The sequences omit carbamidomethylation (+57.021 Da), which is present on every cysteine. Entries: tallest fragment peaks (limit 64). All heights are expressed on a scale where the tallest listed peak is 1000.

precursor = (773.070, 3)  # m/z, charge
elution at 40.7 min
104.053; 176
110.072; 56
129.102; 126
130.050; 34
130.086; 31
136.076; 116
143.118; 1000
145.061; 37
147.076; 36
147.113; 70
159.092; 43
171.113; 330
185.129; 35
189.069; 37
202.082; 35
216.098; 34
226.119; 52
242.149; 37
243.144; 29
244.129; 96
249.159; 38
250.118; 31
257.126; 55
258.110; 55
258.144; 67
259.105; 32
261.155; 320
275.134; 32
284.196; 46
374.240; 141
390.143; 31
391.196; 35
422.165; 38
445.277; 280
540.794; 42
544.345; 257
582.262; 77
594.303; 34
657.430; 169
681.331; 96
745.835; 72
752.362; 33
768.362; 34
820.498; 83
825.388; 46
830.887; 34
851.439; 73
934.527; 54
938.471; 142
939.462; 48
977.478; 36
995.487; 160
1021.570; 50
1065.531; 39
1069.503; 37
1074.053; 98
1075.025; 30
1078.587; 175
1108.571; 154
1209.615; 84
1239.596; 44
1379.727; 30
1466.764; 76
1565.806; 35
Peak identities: imm(M) 104.053, imm(H) 110.072, y1-H2O 129.102, y1-NH3 130.086, imm(Y) 136.076, a2 143.118, SG internal 145.061, y1 147.113, b2 171.113, AI internal 185.129, MG internal 189.069, SN internal 202.082, SGA internal 216.098, y2-H2O 243.144, y2-NH3 244.129, b3 258.144, GSN internal 259.105, y2 261.155, IVA internal 284.196, y3 374.240, MGSN internal 390.143, NYI internal 391.196, GSNY internal 422.165, y4 445.277, y5 544.345, y6 657.430, b8 752.362, y7 820.498, b17++ 830.887, b9 851.439, y8 934.527, b10 938.471, b11-H2O 977.478, b11 995.487, y9 1021.570, y21-NH3++ 1065.531, y21++ 1074.053, y10 1078.587, b12 1108.571, y11 1209.615, b13 1239.596, y13 1379.727, y14 1466.764, y15 1565.806
Match: GISGATQHVSGIMGSNYIVAINK
Estimated probability: 99%
Modified residues: none
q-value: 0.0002
Precursor neutral mass: 2316.188 Da
Order taken from the database: G1-I2, G4-H8

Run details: The protease here was trypsin. Run on Q Exactive HF, fragmented with HCD.